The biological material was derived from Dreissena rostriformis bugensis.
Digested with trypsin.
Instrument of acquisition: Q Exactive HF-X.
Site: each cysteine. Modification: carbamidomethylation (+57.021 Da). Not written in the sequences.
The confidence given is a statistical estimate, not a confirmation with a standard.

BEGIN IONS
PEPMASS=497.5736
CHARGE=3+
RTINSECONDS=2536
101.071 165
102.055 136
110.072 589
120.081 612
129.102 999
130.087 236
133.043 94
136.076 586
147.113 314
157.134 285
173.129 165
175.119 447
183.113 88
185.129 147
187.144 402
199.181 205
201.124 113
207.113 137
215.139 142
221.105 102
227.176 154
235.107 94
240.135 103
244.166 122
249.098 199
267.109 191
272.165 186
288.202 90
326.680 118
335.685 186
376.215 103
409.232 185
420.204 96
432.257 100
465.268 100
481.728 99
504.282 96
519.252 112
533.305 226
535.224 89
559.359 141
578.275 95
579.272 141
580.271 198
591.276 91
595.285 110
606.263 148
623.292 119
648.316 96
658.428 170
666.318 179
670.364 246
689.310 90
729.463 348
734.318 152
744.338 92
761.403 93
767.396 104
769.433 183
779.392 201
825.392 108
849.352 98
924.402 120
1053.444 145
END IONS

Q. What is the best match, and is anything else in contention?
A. {"IAGASEHLQNCYK": "near certain"}

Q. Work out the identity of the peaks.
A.
- 129.102: y1-H2O
- 110.072: imm(H)
- 136.076: imm(Y)
- 147.113: y1
- 157.134: a2
- 130.087: y1-NH3
- 779.392: b8
- 666.318: b7
- 101.071: imm(Q)
- 185.129: b2
- 102.055: imm(E)
- 825.392: y6
- 481.728: y7 2+
- 648.316: b7-H2O
- 133.043: imm(C(cam))
- 761.403: b8-H2O
- 591.276: b11 2+
- 689.310: y12 2+